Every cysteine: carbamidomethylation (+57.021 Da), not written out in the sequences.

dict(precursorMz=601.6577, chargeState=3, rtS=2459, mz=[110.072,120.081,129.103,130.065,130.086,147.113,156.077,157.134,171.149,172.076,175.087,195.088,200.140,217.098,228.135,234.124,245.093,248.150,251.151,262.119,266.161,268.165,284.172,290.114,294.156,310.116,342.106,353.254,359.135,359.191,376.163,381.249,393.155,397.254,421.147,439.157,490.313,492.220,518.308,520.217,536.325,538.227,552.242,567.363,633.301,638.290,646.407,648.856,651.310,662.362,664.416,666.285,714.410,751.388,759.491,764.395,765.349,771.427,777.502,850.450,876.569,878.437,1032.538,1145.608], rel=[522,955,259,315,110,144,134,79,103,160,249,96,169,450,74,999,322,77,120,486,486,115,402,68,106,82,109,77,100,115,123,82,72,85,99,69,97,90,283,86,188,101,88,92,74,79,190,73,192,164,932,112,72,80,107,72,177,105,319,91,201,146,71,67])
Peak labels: 147.113 is y1 | 284.172 is y2 | 397.254 is y3 | 567.363 is y5 | 664.416 is y6 | 777.502 is y7 | 876.569 is y8 | 714.410 is y13++ | 771.427 is y14++ | 262.119 is b2 | 376.163 is b3 | 129.103 is y1-H2O | 130.086 is y1-NH3 | 266.161 is y2-H2O | 648.856 is y12-H2O++ | 245.093 is b2-NH3 | 359.135 is b3-NH3 | 751.388 is b14-H2O++ | 234.124 is a2 | 195.088 is internal GH | 200.140 is internal NI-CO | 228.135 is internal NI | 251.151 is internal IH | 268.165 is internal LPG | 294.156 is internal GHV | 310.116 is internal DGH | 381.249 is internal LPGL | 439.157 is internal EDGH | 518.308 is internal PGLIH | 110.072 is imm. H | 120.081 is imm. F
Likeliest peptide: NFNIEDGHVLPGLIHK - 99%
Modifications: none
Molecular formula: C82H127N23O23
Precursor error: +2.1 ppm
Protein match: GDP-L-fucose synthase (GFUS, Q13630)
Organism: Homo sapiens
Precursor neutral mass: 1801.951 Da

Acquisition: Species: Homo sapiens. The experiment used HCD for fragmentation.